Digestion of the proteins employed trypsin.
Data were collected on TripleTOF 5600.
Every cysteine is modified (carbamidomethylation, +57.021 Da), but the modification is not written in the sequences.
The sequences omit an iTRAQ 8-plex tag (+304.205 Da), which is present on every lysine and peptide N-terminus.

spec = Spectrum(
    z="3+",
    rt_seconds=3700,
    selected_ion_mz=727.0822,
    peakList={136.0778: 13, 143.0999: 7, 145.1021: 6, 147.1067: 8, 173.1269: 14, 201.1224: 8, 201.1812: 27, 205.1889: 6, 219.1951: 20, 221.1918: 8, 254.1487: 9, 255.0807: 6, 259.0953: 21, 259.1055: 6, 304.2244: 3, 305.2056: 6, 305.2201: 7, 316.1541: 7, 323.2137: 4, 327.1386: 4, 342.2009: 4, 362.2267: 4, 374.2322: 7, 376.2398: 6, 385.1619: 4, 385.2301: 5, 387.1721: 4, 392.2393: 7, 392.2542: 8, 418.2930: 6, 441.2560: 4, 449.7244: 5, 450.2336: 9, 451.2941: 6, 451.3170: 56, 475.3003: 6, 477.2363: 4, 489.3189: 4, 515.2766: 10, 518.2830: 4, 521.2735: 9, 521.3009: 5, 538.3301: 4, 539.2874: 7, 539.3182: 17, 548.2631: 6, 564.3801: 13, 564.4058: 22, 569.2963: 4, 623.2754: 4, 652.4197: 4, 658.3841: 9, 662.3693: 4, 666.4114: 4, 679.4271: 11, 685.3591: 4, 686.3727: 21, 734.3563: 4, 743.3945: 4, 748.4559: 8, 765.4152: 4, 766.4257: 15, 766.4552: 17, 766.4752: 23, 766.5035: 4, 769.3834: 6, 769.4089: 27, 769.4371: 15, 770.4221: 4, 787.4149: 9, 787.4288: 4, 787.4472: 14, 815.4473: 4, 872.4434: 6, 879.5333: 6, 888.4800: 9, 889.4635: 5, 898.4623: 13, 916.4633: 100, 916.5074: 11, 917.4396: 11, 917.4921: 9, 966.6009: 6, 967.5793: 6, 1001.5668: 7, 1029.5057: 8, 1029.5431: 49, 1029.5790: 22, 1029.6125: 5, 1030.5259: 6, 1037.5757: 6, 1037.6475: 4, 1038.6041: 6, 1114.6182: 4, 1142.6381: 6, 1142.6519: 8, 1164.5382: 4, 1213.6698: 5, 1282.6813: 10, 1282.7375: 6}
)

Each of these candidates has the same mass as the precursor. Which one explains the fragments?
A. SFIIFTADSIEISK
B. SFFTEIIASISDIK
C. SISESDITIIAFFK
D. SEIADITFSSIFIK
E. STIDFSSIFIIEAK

It's B: SFFTEIIASISDIK. b and y ions matched: 3 for A, 13 for B, 2 for C, 3 for D and 3 for E.

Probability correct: 99%
Identified fragments:
y1: 451.32
y2: 564.41
y3: 679.43
y4: 766.46
y5: 879.53
b1: 392.24
b2: 539.32
b3: 686.37
b4: 787.43
b5: 916.46
b6: 1029.54
b7: 1142.64
b8: 1213.67
y4-18: 748.46
b2-18: 521.30
b4-18: 769.41
b5-18: 898.46
b9-18: 1282.68
a3: 658.38